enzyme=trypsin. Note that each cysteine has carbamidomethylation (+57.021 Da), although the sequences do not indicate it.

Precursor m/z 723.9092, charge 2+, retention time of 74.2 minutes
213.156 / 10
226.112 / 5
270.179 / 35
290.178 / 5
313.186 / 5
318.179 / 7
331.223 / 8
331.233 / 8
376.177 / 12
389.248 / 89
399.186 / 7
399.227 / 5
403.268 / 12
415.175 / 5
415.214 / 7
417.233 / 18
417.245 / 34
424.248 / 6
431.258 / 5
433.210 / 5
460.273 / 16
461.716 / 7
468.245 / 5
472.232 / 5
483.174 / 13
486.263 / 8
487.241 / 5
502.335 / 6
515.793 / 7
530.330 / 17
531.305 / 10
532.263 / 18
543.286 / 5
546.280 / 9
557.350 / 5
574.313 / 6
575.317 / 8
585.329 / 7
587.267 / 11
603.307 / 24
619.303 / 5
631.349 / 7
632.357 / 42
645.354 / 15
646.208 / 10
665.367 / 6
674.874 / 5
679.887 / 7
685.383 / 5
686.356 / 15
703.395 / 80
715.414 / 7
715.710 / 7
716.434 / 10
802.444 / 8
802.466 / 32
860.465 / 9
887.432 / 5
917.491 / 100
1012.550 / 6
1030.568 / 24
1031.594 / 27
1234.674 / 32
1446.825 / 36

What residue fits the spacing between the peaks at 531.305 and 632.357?
A difference of 101.052 is observed; it matches threonine (T), residue mass 101.048.

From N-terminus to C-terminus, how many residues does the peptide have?
14 residues in total.

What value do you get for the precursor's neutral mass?
1445.804 Da, found by subtracting 1.00728 from the m/z and multiplying the difference by 2.

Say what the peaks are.
917.491 = y(9), 703.395 = y(7), 632.357 = y(6), 270.179 = b(3), 417.245 = b(4), 1234.674 = y(12), 802.466 = y(8), 1030.568 = y(10), 530.330 = b(5), 460.273 = y(4), 645.354 = b(6), 686.356 = y(7)-NH3, 213.156 = b(2), 531.305 = y(5), 331.233 = y(3), 318.179 = int(IGF), 415.214 = int(TAEL), 515.793 = y(10)++, 502.335 = a(5), 665.367 = y(13)-H2O++, 1012.550 = y(10)-H2O, 685.383 = y(7)-H2O

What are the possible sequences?
VIGFIDVATAELAK - very strong